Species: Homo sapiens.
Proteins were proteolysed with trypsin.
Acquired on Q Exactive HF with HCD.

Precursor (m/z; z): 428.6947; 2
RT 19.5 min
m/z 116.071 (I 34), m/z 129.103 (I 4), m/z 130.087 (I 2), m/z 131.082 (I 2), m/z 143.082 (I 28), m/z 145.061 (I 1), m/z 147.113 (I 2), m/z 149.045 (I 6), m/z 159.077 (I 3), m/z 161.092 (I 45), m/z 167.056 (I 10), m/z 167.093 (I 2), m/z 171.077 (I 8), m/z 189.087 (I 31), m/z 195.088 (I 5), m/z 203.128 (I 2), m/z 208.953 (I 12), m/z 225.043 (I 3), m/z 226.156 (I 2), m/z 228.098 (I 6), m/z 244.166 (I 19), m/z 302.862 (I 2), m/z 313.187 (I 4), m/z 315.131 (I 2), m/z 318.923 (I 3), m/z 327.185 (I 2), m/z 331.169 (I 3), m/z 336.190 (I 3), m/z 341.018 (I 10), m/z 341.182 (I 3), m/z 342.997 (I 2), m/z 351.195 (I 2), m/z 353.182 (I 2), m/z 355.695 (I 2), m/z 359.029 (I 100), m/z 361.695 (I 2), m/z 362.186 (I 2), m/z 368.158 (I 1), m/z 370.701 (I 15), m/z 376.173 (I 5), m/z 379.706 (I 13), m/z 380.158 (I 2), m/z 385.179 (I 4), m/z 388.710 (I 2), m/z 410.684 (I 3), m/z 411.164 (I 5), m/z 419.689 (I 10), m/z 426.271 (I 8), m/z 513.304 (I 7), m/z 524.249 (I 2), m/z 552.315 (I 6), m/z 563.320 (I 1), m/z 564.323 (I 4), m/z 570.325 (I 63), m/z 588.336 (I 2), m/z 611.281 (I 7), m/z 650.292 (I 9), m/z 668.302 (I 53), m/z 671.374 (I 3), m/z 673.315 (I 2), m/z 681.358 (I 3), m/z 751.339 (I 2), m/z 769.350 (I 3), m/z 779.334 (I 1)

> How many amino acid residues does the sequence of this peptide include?
Its length is 8 residues.

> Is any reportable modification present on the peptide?
Yes, it carries phosphorylation on S6.

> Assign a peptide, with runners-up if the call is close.
STGSLS(+79.97)PK (0.99)

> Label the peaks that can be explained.
129.103  y1-H2O
130.087  y1-NH3
131.082  int(TG-CO)
145.061  int(GS)
147.113  y1
159.077  int(TG)
161.092  a2
171.077  b2-H2O
189.087  b2
226.156  y2-H2O
228.098  b3-H2O
244.166  y2
313.187  y3-H3PO4
315.131  b4-H2O
336.190  y7-H3PO4++
376.173  y7-H2O++
379.706  prec-H3PO4++
385.179  y7++
411.164  y3
419.689  prec-H2O++
426.271  y4-H3PO4
513.304  y5-H3PO4
524.249  y4
570.325  y6-H3PO4
611.281  y5
650.292  y6-H2O
668.302  y6
671.374  y7-H3PO4
751.339  y7-H2O
769.350  y7

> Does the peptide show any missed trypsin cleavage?
Count: 0.

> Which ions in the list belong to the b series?
b2.

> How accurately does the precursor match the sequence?
m/z (calc) = 428.6942; error = +1.1 ppm.